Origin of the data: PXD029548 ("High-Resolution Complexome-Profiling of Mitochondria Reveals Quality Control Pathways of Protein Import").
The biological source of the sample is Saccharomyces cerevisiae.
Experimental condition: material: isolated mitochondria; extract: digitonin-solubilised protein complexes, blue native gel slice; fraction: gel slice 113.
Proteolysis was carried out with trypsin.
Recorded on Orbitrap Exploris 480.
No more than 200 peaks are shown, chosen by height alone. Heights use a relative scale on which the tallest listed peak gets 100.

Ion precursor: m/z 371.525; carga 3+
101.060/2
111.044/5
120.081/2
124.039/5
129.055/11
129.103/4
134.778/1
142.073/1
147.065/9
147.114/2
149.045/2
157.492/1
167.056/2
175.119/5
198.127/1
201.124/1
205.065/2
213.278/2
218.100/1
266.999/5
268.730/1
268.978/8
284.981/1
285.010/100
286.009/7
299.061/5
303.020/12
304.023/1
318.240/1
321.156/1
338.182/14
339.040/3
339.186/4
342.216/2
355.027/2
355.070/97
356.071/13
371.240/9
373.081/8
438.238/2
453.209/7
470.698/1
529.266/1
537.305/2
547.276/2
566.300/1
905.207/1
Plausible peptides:
#1 SKETTIDYR | 90%
Calculated mass: 1111.5510 Da | Explained intensity: 10% | Source protein: Glutamyl-tRNA(Gln) amidotransferase subunit B, mitochondrial (PET112, P33893) | Organism: Saccharomyces cerevisiae | Measured neutral mass: 1111.553 Da
Assigned peaks: 175.12 is y1+; 338.18 is y2+; 453.21 is y3+; 547.28 is b5+; 321.16 is y2-NH3+; 198.13 is b2-H2O+; 529.27 is b5-H2O+; 339.19 is y2+ isotope